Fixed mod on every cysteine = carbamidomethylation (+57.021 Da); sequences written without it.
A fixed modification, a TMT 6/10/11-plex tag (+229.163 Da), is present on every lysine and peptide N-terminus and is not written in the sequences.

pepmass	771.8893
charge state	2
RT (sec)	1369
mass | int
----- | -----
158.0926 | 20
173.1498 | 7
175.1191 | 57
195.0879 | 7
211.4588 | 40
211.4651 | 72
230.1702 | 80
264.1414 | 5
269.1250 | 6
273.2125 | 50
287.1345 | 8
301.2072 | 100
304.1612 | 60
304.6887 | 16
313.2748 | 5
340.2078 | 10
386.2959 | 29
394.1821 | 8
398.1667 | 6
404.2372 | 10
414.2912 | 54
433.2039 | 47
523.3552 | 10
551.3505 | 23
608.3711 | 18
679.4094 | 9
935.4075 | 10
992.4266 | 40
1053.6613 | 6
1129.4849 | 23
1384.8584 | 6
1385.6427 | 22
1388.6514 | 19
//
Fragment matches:
  175.12 y1
  304.16 y2
  433.20 y3
  935.41 y8
  992.43 y9
  1129.48 y10
  301.21 b1
  414.29 b2
  551.35 b3
  608.37 b4
  679.41 b5
  404.24 b6^2
  158.09 y1-NH3
  287.13 y2-NH3
  273.21 a1
  386.30 a2
  523.36 a3
  195.09 internal HG
  394.18 internal HGAQ
  230.17 whole tag
Hits:
1. ALHGAQTSDEER [high]
Modifications: only the fixed ones
Calculated mass: 1541.7637 Da
Protein's organism: Mus musculus
Measured neutral mass: 1541.764 Da
Residues the ladder does not order: T7-D9

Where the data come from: Material from Mus musculus was analysed. Liver lysed in urea/CHAPS buffer, desalted, TMT-10-plex labelled; nano-UPLC (C18, 150 min gradient) on Q Exactive HF; search against mouse UniProt in ProteomeDiscoverer 2.2. Recorded for this sample: material: liver. Proteins were subjected to digestion with trypsin. Mass spectrometer used: Q Exactive HF.